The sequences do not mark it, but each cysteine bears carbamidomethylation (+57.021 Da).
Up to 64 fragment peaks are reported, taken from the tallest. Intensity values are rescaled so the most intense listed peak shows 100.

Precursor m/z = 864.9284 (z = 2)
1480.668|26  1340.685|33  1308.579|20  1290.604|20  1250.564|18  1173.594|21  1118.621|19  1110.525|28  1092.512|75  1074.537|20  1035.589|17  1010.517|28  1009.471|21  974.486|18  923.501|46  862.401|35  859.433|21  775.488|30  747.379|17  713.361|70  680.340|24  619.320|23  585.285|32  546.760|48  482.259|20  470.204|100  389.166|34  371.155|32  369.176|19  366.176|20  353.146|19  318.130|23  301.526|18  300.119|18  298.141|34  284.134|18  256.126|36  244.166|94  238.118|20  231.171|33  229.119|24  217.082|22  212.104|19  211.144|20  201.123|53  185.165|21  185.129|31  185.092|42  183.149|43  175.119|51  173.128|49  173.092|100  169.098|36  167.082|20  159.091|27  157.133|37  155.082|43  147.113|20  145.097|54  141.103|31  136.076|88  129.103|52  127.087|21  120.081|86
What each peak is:
173.092  b_2+
120.081  immonium F
145.097  a_2+
155.082  b_2-H2O+
256.126  b_3-H2O+
389.166  b_4+
298.141  internal-PAE
231.171  y_2+
1340.685  y_13+
371.155  b_4-H2O+
1480.668  b_15-H2O+
619.320  internal-PAEALH
318.130  internal-TTD
859.433  y_8+
482.259  internal-PAEAL
369.176  internal-PAEA
300.119  internal-TTD-H2O
1250.564  b_13+
Suggested sequence: ATTDPAEALHGADFTVL
Estimated probability: 0.85
Close rivals: anything else, probability 0.15
Mods: none
Chemical formula: C76H117N19O27
Calculated mass: 1727.8366 Da
Precursor mass error: +3.2 ppm
Cleavages seen: 5 of 16
From protein: Glycerol-3-phosphate dehydrogenase [NAD(P)+] (gpsA, A0ABY6IG04)
Species: Streptomyces peucetius
Precursor neutral mass: 1727.842 Da

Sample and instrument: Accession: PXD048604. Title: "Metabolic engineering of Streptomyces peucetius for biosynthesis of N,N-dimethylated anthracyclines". In terms of species, the sample is from Streptomyces peucetius subsp. caesius. Enzyme used for proteolysis: trypsin. Instrument = Q Exactive HF; fragmentation = HCD.